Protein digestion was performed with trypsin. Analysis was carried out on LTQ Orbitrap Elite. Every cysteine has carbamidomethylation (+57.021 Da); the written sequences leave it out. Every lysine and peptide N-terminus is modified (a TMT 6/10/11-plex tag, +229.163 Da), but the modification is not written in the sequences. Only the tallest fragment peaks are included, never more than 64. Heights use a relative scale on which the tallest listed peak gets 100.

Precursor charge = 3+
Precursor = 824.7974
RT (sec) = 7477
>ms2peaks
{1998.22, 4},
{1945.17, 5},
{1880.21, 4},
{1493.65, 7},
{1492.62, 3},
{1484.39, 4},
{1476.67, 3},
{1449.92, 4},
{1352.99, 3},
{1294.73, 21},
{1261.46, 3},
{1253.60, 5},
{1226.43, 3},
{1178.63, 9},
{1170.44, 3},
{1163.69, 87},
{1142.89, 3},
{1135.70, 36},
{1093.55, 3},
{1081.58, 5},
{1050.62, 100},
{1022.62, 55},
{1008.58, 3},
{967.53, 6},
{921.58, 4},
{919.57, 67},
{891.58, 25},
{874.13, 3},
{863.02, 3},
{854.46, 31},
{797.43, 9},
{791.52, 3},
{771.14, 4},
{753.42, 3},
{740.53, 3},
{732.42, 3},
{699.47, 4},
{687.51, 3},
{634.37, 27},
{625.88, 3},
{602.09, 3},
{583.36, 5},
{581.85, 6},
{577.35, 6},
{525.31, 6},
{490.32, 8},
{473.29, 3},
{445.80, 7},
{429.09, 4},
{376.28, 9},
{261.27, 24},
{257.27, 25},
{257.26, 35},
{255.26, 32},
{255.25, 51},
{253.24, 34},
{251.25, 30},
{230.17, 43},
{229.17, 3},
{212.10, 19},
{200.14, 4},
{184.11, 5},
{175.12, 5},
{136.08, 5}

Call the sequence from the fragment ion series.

A precursor at m/z 824.7974 with charge 3+ means a neutral mass of 2471.370 Da.

y ions: C-terminus first, starting mass water plus a proton (19.018):
y1 376.28: +357.26 = K(+229.16)
y2 490.32: +114.04 = N
y3 577.35: +87.03 = S
y4 634.37: +57.02 = G
y5 797.43: +163.06 = Y
y6 854.46: +57.03 = G
y7 967.53: +113.07 = L/I
y8 1081.58: +114.05 = N
y9 1178.63: +97.05 = P
From: last y ion; to: whole peptide (MH+); difference: 1293.75 = a gap, left open

b ladder, read from the N-terminal end, beginning with a proton (1.007):
b ion 791.52: +790.51 = a gap, left open
b ion 919.57: +128.05 = Q
b ion 1050.62: +131.05 = M
b ion 1163.69: +113.07 = L/I
b ion 1294.73: +131.04 = M

Combined: [790.51]QMLMPNLGYGSNK. These steps give only the mass of each gap. Leu and Ile weigh the same, so both are written L.

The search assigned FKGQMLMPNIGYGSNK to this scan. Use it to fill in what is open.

Gap 790.51 -> [TMT6plex]-FK[TMT6plex]G (790.511)
Peptide mass: 2471.364 Da (calculated).

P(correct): 99%
Annotation: b(5) = 1050.62 | b(6) = 1163.69 | b(4) = 919.57 | a(5) = 1022.62 | whole tag = 230.17 | a(6) = 1135.70 | y(6) = 854.46 | y(4) = 634.37 | a(4) = 891.58 | b(7) = 1294.73 | internal PN = 212.10 | y(9) = 1178.63 | y(5) = 797.43 | y(1) = 376.28 | y(2) = 490.32 | y(3) = 577.35 | y(7) = 967.53 | y(8) = 1081.58 | internal PN-CO = 184.11 | imm. Y = 136.08 | b(9)++ = 753.42 | b(3) = 791.52 | y(2)-NH3 = 473.29